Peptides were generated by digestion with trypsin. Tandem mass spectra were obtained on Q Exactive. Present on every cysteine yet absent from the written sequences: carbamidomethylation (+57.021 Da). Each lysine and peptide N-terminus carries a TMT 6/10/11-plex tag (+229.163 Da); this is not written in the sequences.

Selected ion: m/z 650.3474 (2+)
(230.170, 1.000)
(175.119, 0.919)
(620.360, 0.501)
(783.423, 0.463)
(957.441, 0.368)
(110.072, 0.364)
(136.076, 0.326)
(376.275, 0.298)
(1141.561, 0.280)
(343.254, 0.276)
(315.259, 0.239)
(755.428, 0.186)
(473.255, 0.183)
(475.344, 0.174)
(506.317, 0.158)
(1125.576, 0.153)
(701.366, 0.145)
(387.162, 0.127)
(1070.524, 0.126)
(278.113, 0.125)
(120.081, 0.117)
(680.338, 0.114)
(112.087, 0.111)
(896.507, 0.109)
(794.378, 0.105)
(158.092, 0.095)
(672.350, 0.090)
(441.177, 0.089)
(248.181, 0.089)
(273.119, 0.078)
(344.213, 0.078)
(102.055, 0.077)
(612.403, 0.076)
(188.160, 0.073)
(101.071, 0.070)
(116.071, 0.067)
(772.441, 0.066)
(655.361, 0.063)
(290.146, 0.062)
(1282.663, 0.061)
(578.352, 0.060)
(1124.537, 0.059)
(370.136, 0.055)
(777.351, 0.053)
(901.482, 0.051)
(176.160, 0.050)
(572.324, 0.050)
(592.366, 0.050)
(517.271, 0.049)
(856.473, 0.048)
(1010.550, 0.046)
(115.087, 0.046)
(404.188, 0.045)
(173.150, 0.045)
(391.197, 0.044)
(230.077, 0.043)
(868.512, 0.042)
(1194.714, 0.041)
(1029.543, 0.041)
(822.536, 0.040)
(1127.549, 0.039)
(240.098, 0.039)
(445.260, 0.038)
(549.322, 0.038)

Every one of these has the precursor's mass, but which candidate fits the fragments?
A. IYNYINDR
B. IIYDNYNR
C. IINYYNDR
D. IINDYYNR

A: IYNYINDR. Matching b and y ions: 14 for A, 4 for B, 8 for C and 4 for D.

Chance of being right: 99%
Peaks accounted for: 112.087 is imm R-NH3, 136.076 is imm Y, 158.092 is y1-NH3, 175.119 is y1, 230.077 is int(ND), 230.170 is intact tag, 273.119 is y2-NH3, 278.113 is int(YN), 290.146 is y2, 315.259 is a1, 343.254 is b1, 387.162 is y3-NH3, 391.197 is int(NYI), 404.188 is y3, 441.177 is int(YNY), 506.317 is b2, 517.271 is y4, 592.366 is a3, 620.360 is b3, 680.338 is y5, 755.428 is a4, 777.351 is y6-NH3, 783.423 is b4, 794.378 is y6, 868.512 is a5, 896.507 is b5, 957.441 is y7, 1010.550 is b6, 1125.576 is b7